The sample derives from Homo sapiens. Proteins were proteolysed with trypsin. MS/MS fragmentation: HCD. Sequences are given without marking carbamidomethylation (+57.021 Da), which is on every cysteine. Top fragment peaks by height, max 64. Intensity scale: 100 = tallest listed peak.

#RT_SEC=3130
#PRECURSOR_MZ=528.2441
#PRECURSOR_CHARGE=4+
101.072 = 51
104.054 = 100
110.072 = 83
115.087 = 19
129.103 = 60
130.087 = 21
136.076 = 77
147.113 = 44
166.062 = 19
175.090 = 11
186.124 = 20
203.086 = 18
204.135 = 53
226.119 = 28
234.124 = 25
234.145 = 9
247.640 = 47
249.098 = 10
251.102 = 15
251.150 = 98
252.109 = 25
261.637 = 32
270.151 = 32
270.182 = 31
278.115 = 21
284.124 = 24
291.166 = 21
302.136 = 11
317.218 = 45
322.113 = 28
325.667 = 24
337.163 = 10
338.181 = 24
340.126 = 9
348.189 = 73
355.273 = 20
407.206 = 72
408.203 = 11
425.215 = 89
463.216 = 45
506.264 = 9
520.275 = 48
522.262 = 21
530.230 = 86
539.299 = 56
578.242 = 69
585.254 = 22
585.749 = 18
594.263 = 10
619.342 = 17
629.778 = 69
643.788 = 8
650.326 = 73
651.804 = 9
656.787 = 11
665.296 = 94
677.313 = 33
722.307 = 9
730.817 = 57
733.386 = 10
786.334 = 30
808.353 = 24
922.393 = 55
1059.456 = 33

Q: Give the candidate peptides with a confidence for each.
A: LHSSPQMAAQHNMVDDGSGK
Match confidence: 99%

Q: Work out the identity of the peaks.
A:
mz,ion
101.072,immonium Q
104.054,immonium M
110.072,immonium H
129.103,y1-H2O
130.087,y1-NH3
147.113,y1
175.090,internal MA-CO
186.124,y2-H2O
203.086,internal MA
204.135,y2
226.119,internal PQ
251.150,b2
252.109,internal HN
261.637,b5 2+
291.166,y3
325.667,b6 2+
337.163,internal AQH
338.181,b3
348.189,y4
407.206,b4-H2O
425.215,b4
463.216,y5
522.262,b5
530.230,y10 2+
578.242,y6
585.254,y11-H2O 2+
585.749,y11-NH3 2+
594.263,y11 2+
629.778,y12 2+
650.326,b6
651.804,b12 2+
656.787,y13-NH3 2+
665.296,y13 2+
677.313,y7
722.307,y14-NH3 2+
730.817,y14 2+
786.334,y15-NH3 2+
808.353,y8
922.393,y9
1059.456,y10

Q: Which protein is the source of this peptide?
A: Scinderin (SCIN, Q9Y6U3), residues 378 to 397.

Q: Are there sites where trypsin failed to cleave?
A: It has none.

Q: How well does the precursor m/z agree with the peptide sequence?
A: We calculate m/z 528.2415, so the error is +5.0 ppm.